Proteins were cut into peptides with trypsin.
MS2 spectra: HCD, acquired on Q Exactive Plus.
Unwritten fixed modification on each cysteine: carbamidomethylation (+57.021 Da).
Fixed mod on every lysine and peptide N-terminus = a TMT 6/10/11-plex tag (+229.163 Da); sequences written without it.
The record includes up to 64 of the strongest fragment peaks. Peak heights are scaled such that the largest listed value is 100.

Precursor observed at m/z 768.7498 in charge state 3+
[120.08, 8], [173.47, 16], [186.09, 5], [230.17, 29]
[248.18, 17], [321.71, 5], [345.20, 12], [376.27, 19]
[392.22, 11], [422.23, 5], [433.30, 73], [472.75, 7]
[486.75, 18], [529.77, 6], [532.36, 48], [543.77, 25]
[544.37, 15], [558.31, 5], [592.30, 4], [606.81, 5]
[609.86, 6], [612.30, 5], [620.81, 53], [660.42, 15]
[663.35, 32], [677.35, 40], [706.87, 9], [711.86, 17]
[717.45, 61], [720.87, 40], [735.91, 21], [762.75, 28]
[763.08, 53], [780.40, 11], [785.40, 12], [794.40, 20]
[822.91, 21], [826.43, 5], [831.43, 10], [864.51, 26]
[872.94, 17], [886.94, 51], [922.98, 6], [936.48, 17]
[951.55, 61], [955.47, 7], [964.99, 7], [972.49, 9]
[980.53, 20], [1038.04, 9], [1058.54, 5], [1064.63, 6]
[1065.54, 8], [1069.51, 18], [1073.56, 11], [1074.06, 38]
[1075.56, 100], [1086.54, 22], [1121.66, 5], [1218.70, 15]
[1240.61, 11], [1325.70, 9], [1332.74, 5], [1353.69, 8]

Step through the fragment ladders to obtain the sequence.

Given a precursor m/z of 768.7498 and a charge of 3+, the neutral mass equals 2303.228 Da.

y series (read from the C-terminus; start 19.018, water plus a proton):
y1 376.27: +357.25 = K(+229.16)
y2 433.30: +57.03 = G
y3 532.36: +99.06 = V
y4 660.42: +128.06 = Q
y5 717.45: +57.03 = G
y6 864.51: +147.06 = F
y7 951.55: +87.04 = S
y8 1064.63: +113.08 = L/I
y9 1121.66: +57.03 = G
y10 1218.70: +97.04 = P
y11 1332.74: +114.04 = N
From the final y ion to the full peptide (MH+): 971.49 = an open gap

The b ions, taken from the N-terminus, build up from a proton (1.007):
b1 345.20: +344.19 = D with the terminal +229.16
b3 558.31: +213.11 = a gap that could be G + R, or N + V
b? 972.49: +414.18 = an open gap
b? 1086.54: +114.05 = N
b? 1240.61: +154.07 = a gap that could be G + P
b? 1353.69: +113.08 = L/I

What the steps support is D<213.11><414.18>NPGLSFGQVGK; they leave the rest open. Any L could be I.

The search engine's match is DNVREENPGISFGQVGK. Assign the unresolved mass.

213.11 Da is NV, whose residues add up to 213.111.
414.18 Da is REE, whose residues add up to 414.186.
The peptide's calculated mass is 2303.228 Da.

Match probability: 0.99
What each peak is:
y1	376.27
y2	433.30
y3	532.36
y4	660.42
y5	717.45
y6	864.51
y7	951.55
y8	1064.63
y9	1121.66
y10	1218.70
y10(2+)	609.86
y11	1332.74
y16(2+)	980.53
b1	345.20
b3	558.31
b5(2+)	422.23
b6	972.49
b6(2+)	486.75
b7	1086.54
b7(2+)	543.77
b8(2+)	592.30
b9	1240.61
b9(2+)	620.81
b10	1353.69
b10(2+)	677.35
b11(2+)	720.87
b12(2+)	794.40
b13(2+)	822.91
b14(2+)	886.94
b15(2+)	936.48
b16(2+)	964.99
b5-NH3	826.43
b6-NH3	955.47
b7-NH3	1069.51
b9-NH3(2+)	612.30
b11-H2O(2+)	711.86
b12-H2O(2+)	785.40
a7	1058.54
a10	1325.70
precursor-H2O(3+)	762.75
precursor-NH3(3+)	763.08
int(GQ)	186.09
imm(F)	120.08
whole tag	230.17